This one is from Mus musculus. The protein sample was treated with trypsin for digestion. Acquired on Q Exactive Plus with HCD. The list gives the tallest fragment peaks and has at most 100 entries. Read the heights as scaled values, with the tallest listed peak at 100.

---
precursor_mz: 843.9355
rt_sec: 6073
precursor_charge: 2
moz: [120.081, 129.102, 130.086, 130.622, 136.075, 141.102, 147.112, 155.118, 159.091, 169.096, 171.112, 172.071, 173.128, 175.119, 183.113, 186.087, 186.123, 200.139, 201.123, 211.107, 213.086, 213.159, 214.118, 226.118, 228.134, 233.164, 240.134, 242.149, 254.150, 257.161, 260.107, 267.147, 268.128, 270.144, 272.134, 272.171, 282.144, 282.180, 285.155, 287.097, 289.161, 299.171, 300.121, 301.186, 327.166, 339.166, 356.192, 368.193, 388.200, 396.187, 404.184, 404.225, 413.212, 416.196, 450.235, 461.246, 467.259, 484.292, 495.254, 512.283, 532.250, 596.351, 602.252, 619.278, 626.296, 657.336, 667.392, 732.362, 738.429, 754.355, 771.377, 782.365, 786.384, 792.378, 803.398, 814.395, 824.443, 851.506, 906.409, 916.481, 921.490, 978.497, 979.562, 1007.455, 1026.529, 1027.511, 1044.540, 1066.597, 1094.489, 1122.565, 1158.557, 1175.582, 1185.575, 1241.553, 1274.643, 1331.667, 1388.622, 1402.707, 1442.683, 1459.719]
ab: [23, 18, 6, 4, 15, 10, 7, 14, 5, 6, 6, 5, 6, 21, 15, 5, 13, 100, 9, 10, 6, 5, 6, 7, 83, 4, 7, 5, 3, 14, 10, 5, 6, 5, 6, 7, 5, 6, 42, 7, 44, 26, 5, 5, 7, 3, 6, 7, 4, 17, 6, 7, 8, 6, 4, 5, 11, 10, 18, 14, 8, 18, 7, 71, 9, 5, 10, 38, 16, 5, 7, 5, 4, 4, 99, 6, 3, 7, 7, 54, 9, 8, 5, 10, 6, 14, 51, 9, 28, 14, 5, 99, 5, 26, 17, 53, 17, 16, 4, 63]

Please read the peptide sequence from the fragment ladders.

A neutral mass of 1685.856 Da follows from the precursor at m/z 843.9355 with charge 2+.

Take water plus a proton (19.018) as the start and read the y series from the C-terminus:
y1 175.119: +156.101 = R
y2 289.161: +114.042 = N
y3 404.184: +115.023 = D
y4 532.250: +128.066 = Q
y5 619.278: +87.028 = S
y6 732.362: +113.084 = L/I
y7 803.398: +71.036 = A
y8 916.481: +113.083 = L/I
y9 1044.540: +128.059 = Q
y10 1175.582: +131.042 = M
y11 1274.643: +99.061 = V
y12 1331.667: +57.024 = G
y13 1402.707: +71.040 = A
y14 1459.719: +57.012 = G
Remainder from the last y ion to MH+: 227.14 = perhaps A + R, or K + V, or L/I + N, or Q + V (order unknown)

b-ion series, N-terminus onward, starting at 1.007 (a proton):
b2 228.134: +227.127 = perhaps A + R, or L/I + N, or Q + V (order unknown)
b3 285.155: +57.021 = G
b4 356.192: +71.037 = A
b5 413.212: +57.020 = G
b6 512.283: +99.071 = V
b8 771.377: +259.094 = perhaps C(+57.02) + V, or M + Q (order unknown)

That gives [227.127 Da]GAGVMQLALSQDNR; these steps do not settle the rest. L = Leu or Ile.

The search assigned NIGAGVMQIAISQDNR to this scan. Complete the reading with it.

NI accounts for the 227.127 gap (calc. 227.127).
Total: 1685.852 Da calculated, 1685.856 Da from the precursor.

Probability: 0.99
Fragment assignments: a2 = 200.139, y10 = 1175.582, y7 = 803.398, b2 = 228.134, y5 = 619.278, y14 = 1459.719, y8 = 916.481, y12 = 1331.667, y9 = 1044.540, y2 = 289.161, b3 = 285.155, y6 = 732.362, int(IGAG) = 299.171, y1 = 175.119, b6-NH3 = 495.254, b5-NH3 = 396.187, y11 = 1274.643, y13 = 1402.707, int(IS-H2O) = 183.113, b6 = 512.283, y9-NH3 = 1027.511, a3 = 257.161, int(MQ) = 260.107, b2-NH3 = 211.107, int(IS) = 201.123, b7-NH3 = 626.296, y4 = 532.250, b5 = 413.212, b8 = 771.377, y5-NH3 = 602.252, y9-H2O = 1026.529, b4 = 356.192, int(IG) = 171.112, y2-NH3 = 272.134, int(GVMQ) = 416.196, int(IS-CO) = 173.128, b3-NH3 = 268.128, y3 = 404.184, y10-NH3 = 1158.557, b8-NH3 = 754.355, int(QI) = 242.149, y12-H2O²⁺ = 657.336, b3-H2O = 267.147, int(GAG) = 186.087, y8-NH3²⁺ = 450.235, b4-NH3 = 339.166